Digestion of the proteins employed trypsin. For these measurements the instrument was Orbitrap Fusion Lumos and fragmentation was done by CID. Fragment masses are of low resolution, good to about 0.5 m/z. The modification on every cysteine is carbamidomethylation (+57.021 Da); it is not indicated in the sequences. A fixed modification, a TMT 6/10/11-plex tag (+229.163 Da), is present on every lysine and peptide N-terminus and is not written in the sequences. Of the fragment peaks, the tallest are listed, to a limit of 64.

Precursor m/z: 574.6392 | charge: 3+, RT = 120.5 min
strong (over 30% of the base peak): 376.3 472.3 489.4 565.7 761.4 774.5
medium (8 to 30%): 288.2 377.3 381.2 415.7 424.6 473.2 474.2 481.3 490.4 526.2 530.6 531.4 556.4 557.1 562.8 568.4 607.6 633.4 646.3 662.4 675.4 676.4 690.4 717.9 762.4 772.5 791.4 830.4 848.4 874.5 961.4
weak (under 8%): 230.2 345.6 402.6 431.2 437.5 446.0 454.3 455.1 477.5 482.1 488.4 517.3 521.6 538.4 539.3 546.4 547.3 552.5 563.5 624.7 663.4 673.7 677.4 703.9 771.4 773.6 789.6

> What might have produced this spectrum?
GEFVVSLDDGWIR [99%]

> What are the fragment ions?
y2 288.2
y6^2 or b5^2 381.2
b6-H2O^2 415.7
b6^2 424.6
b7-H2O^2 or y8-H2O^2 472.3
y8^2 or b7^2 481.3
y9^2 530.6
y4 531.4
b3 563.5
y5 646.3
b4 662.4
b4 13C 663.4
b11^2 717.9
y6 or b5 761.4
b12^2 774.5
b6-H2O 830.4
b6 848.4
y7 874.5
y8 or b7 961.4

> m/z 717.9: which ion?
Peak at m/z 717.9, assigned b11^2: the first 11 residues (GEFVVSLDDGW), charge 2+.